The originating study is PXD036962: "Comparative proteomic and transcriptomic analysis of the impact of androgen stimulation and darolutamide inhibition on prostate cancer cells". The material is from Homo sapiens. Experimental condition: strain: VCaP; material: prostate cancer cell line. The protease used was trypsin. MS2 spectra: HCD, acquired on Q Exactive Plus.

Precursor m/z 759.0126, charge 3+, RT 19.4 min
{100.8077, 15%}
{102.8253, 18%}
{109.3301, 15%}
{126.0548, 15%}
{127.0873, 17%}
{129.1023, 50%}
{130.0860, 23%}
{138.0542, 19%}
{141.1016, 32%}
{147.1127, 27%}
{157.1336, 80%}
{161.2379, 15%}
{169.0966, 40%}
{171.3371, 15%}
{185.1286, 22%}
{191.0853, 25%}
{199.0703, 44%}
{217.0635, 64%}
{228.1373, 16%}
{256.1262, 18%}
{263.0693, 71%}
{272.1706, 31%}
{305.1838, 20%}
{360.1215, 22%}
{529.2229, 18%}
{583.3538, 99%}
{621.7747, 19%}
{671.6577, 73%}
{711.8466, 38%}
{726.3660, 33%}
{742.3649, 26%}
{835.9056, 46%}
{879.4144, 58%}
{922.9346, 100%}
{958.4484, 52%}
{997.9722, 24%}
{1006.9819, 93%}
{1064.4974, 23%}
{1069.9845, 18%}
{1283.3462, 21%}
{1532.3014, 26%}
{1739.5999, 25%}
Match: M[+15.9949]DPASSGEGRPVSGHTDTTASAK (90%)
Mass error: -1.0 ppm | Intensity explained: 51% | Cleavages seen: 8 of 22 | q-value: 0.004 | Protein's organism: Homo sapiens | Residues the ladder does not order: G7-A20, S21-A22
Ion assignments:
m/z 129.1023: y(1)-H2O+
m/z 130.0860: y(1)-NH3+
m/z 147.1127: y(1)+
m/z 199.0703: b(2)-CH4SO+
m/z 256.1262: internal-PAS
m/z 263.0693: b(2)+
m/z 305.1838: y(3)+
m/z 360.1215: b(3)+
m/z 529.2229: internal-PASSGE
m/z 671.6577: y(21)+++
m/z 835.9056: y(17)++
m/z 879.4144: y(18)++
m/z 922.9346: y(19)++
m/z 958.4484: y(20)++
m/z 997.9722: y(21)-H2O++
m/z 1006.9819: y(21)++
m/z 1064.4974: y(22)++